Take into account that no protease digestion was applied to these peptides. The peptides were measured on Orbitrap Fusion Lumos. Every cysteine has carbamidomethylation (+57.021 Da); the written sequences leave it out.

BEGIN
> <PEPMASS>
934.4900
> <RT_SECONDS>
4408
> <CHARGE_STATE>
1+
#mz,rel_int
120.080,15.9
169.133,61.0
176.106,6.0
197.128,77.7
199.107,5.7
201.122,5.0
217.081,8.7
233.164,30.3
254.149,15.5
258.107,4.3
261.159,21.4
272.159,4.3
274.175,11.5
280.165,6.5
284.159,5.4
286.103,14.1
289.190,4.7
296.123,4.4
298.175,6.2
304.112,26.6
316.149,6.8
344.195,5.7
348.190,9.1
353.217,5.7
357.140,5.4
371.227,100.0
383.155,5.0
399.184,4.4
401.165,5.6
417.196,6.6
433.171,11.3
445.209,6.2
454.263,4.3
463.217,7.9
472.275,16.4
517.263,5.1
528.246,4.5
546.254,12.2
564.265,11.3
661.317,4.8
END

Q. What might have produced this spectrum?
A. FLSDTPVGV
How sure: very strong, 99%
Other possibilities: -

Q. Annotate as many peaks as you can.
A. y4 371.227, PV internal 197.128, PV-CO internal 169.133, a2 233.164, SDT internal 304.112, b2 261.159, y5 472.275, immonium F 120.080, PVG internal 254.149, SDT-H2O internal 286.103, b5-H2O 546.254, y3 274.175, b5 564.265, b3 348.190, DT internal 217.081, b4 463.217, LSD internal 316.149, LSDT internal 417.196, TPV-H2O internal 280.165, TPV internal 298.175, b4-H2O 445.209, TP internal 199.107, y4-H2O 353.217, SDTP internal 401.165, LS internal 201.122, b6 661.317, y5-H2O 454.263

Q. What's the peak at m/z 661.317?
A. It is b6 at m/z 661.317: the first 6 residues (FLSDTP), charge 1+.

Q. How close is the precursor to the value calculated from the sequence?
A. m/z calculated: 934.4880. Resulting error: +2.1 ppm.